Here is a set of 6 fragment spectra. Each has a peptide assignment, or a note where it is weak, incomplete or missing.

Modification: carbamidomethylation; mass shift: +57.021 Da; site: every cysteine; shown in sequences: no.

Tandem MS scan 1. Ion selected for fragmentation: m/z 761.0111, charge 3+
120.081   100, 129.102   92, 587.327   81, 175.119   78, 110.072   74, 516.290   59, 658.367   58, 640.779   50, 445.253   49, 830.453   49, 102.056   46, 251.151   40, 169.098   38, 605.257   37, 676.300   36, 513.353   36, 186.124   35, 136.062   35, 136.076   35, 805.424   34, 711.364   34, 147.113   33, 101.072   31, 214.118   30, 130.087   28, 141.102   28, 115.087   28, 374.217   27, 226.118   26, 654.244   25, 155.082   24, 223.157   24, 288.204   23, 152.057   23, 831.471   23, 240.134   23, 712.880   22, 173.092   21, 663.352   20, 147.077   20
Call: S(+79.97)SADSVHREEEAAATAAAAAAGR with an M+2 precursor (prob. 40%); or SSADS(+79.97)VHREEEAAATAAAAAAGR with an M+2 precursor (prob. 25%); or SS(+79.97)ADSVHREEEAAATAAAAAAGR with an M+2 precursor (prob. 20%)
The fragments leave the site open.
Fragment annotation (best match):
ion	m/z
imm E	102.06
imm H	110.07
y1	175.12
int AAA	214.12
y4	374.22
y5	445.25
y6	516.29
y7	587.33
b11-98^2	605.26
b12-98^2	640.78
b11^2	654.24
y8	658.37
b13-98^2	676.30
y10	830.45

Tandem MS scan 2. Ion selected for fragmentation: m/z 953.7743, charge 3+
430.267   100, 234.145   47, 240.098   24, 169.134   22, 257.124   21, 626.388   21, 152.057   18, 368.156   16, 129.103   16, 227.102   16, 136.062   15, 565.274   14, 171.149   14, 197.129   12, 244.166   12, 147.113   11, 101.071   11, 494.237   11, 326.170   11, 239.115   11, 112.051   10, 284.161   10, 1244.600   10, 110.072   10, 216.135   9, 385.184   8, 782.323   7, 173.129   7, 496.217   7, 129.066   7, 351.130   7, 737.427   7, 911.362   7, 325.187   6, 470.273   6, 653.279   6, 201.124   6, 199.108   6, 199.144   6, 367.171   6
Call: QQQQQQQQQQQQQQPT(+79.97)QEEQVR (prob. 55%)
Fragment annotation:
ion	m/z
a1	101.07
b2-18	239.12
b2-17	240.10
b2	257.12
b3-18	367.17
b3-17	368.16
b3	385.18
b4-17	496.22
y10-17^2	653.28

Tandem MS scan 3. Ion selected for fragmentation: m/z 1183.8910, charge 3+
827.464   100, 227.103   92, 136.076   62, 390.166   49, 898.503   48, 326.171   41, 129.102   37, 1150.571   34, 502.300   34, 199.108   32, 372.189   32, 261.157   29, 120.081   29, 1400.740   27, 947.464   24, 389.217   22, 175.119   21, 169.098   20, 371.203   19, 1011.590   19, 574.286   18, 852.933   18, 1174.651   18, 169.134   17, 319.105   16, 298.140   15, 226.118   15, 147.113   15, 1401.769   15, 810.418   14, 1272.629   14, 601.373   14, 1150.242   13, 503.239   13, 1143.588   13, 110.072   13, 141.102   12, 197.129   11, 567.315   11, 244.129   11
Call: LGYNDVERPVETYTLCGT(+79.97)PEYLAPEVIQNK with an M+1 precursor (prob. 70%); or LGYNDVERPVETYT(+79.97)LCGTPEYLAPEVIQNK with an M+1 precursor (prob. 15%); or LGYNDVERPVET(+79.97)YTLCGTPEYLAPEVIQNK with an M+1 precursor (prob. 5%)
The fragments leave the site open.
Fragment annotation (best match):
ion	m/z
y1-18	129.10
imm Y	136.08
int AP-28	141.10
y1	147.11
int AP	169.10
int PV-28	169.13
int PV	197.13
int PE-28	199.11
int PE	227.10
y2-17	244.13
y2	261.16
int APE	298.14
int PVE	326.17
y3-18	371.20
y3-17	372.19
y3	389.22
int PEY	390.17
y4	502.30
int PEVIQ	567.32
int PEYLA	574.29
y5	601.37
y7	827.46
y8	898.50
b8	947.46
y9	1011.59
b10	1143.59
y10	1174.65
b11	1272.63
y12	1400.74

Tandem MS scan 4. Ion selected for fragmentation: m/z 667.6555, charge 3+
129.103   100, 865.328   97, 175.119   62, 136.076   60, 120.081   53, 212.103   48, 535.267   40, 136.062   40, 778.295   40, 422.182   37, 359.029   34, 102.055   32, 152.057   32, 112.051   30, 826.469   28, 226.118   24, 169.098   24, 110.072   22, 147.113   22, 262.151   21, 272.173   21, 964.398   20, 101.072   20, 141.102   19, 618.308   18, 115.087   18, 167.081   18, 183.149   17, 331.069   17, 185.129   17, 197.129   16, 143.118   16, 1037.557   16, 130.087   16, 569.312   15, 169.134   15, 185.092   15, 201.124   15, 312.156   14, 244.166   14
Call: KILVENEPNVSY(+79.97)ICSR (prob. 99%)
Share of listed intensity explained: 39%
Fragment annotation:
ion	m/z
imm E	102.06
imm Y	136.08
b3-18^2	169.13
y1	175.12
y2	262.15
y3	422.18
y4	535.27
y5	778.30
b7	826.47
y6	865.33
y7	964.40
b9	1037.56

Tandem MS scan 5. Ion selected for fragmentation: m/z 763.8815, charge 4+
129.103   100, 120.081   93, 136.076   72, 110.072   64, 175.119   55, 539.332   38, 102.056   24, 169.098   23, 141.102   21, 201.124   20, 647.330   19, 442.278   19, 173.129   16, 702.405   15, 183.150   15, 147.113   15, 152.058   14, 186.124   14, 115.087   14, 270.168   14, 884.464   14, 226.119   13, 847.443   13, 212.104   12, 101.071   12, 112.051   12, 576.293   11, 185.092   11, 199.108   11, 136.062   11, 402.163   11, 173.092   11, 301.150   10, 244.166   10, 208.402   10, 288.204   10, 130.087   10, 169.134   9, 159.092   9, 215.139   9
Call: PAGGGEAFTLDSSNIGGAQWSRAARGYEVK (prob. 35%); or SGDAAIVKMIPSKPMCVEAFTDYPPLGR with an M+2 precursor (prob. 20%)
The evidence is split between these peptides.
Fragment annotation (best match):
ion	m/z
imm Q	101.07
imm E	102.06
imm F	120.08
y1-18	129.10
y1-17	130.09
imm Y	136.08
a2	141.10
y1	147.11
imm W	159.09
b2	169.10
b3	226.12

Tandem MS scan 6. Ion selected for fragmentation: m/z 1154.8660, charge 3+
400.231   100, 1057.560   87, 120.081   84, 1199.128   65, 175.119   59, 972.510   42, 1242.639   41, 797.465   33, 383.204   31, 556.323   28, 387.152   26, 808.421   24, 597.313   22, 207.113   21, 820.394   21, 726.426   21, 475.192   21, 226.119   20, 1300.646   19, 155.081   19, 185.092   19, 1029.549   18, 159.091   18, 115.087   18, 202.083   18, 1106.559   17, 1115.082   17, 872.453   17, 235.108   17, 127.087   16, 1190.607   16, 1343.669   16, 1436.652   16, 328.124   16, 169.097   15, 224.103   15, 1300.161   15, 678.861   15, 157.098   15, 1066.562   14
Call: FSGGSGPSSDSPADGLSLQSTAGNRYS(+79.97)AGLGVPQR with an M+2 precursor (prob. 95%)
Share of listed intensity explained: 83%
Fragment annotation:
ion	m/z
imm F	120.08
int GP-28	127.09
int GP	155.08
int GV	157.10
int PA	169.10
y1	175.12
int PS	185.09
int SGG	202.08
a2	207.11
int PQ	226.12
b2	235.11
y3-17	383.20
int PSSD	387.15
y3	400.23
b6-18	475.19
y5	556.32
y13-98^2	678.86
y7	726.43
y8	797.47
y16-98^2	808.42
y17-98^2	872.45
y19-98^2	972.51
y10-98	1029.55
y21-98^2	1057.56
y21^2	1106.56
y22-98^2	1115.08
y24-98^2	1199.13
y25-98^2	1242.64
y27-98^2	1343.67

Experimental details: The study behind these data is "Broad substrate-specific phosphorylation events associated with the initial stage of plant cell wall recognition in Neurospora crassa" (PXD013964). Taxon: Neurospora crassa. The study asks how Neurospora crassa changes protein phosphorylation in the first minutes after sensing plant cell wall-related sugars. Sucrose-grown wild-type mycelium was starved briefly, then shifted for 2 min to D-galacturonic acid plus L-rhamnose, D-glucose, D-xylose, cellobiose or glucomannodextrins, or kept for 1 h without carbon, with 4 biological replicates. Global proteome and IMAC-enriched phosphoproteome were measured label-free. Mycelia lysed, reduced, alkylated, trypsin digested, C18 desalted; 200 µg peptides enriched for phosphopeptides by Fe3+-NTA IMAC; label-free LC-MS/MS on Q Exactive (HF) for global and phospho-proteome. Proteolytic enzyme: trypsin.